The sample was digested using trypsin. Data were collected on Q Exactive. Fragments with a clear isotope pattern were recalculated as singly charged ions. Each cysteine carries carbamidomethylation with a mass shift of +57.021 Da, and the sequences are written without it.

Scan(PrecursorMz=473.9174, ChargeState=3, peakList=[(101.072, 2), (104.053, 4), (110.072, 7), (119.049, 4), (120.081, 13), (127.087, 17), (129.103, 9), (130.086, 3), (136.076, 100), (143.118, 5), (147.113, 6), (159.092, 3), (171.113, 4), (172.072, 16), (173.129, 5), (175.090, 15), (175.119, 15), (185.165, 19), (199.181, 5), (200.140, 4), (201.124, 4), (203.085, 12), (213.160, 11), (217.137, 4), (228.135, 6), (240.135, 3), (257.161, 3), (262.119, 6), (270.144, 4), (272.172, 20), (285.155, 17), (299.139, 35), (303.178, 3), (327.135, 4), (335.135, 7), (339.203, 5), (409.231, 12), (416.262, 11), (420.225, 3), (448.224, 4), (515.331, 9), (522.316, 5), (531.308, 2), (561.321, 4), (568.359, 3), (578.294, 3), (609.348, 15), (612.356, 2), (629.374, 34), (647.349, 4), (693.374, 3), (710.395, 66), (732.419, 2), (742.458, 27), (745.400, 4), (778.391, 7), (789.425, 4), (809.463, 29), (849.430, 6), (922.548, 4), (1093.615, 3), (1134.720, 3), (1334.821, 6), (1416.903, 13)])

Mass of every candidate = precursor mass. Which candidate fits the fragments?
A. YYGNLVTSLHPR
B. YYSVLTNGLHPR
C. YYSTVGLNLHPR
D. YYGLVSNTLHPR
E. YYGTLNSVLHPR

Option A, YYGNLVTSLHPR. Matched b and y ions: 10 for A, 7 for B, 6 for C, 6 for D and 6 for E.

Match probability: 99%
Labelled peaks:
175.12: y1
272.17: y2
409.23: y3
522.32: y4
609.35: y5
710.40: y6
809.46: y7
922.55: y8
1093.62: y10
327.14: b2
693.37: y6-NH3
299.14: a2
172.07: GN internal
173.13: VT-CO internal
185.17: LV-CO internal
200.14: NL-CO internal
201.12: VT internal
213.16: LV internal
228.14: NL internal
285.16: GNL internal
335.14: YGN internal
110.07: imm. H
136.08: imm. Y